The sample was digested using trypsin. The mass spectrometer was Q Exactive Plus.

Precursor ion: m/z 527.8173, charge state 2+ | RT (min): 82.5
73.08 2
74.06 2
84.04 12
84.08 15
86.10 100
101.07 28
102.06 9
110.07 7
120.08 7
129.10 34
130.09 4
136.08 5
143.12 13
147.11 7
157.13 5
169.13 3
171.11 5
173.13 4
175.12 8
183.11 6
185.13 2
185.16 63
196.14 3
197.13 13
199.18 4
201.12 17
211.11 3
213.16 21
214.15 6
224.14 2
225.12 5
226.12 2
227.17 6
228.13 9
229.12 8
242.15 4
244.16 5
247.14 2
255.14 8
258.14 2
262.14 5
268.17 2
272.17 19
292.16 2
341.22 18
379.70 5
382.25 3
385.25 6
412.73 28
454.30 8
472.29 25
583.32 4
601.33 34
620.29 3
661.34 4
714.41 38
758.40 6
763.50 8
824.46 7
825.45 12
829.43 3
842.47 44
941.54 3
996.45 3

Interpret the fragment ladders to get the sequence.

Precursor (2+) at m/z 527.8173: neutral mass 1053.620 Da.

y ladder as read from the C-terminus, with water plus a proton (19.018) as the base:
y1 175.12: +156.10 = R
y2 272.17: +97.05 = P
y3 385.25: +113.08 = L/I
y4 472.29: +87.04 = S
y5 601.33: +129.04 = E
y6 714.41: +113.08 = L/I
y7 842.47: +128.06 = Q
y8 941.54: +99.07 = V
From the last y ion to the intact peptide (MH+): 113.09 = L/I

b ions: N-terminus first, starting mass one proton (1.007):
b2 213.16: +212.15 = a gap that may be L/I + V (this step gives no order)
b3 341.22: +128.06 = Q
b4 454.30: +113.08 = L/I

The assignment is LVQIESLPR, and calculation gives its mass as 1053.618 Da. The steps do not tell L from I, so the letters chosen there are not shown by the ladders.

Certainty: 99%
Peak labels: 175.12 [y1] | 272.17 [y2] | 385.25 [y3] | 472.29 [y4] | 601.33 [y5] | 714.41 [y6] | 842.47 [y7] | 941.54 [y8] | 213.16 [b2] | 341.22 [b3] | 454.30 [b4] | 255.14 [y2-NH3] | 228.13 [y4-NH3²⁺] | 583.32 [y5-H2O] | 292.16 [y5-H2O²⁺] | 824.46 [y7-H2O] | 825.45 [y7-NH3] | 412.73 [y7-H2O²⁺] | 185.16 [a2] | 173.13 [internal-SL-CO] | 183.11 [internal-SL-H2O] | 201.12 [internal-SL] | 214.15 [internal-QI-CO] | 242.15 [internal-QI] | 84.04 [E-H2O immonium] | 86.10 [L/I immonium] | 101.07 [Q immonium] | 102.06 [E immonium]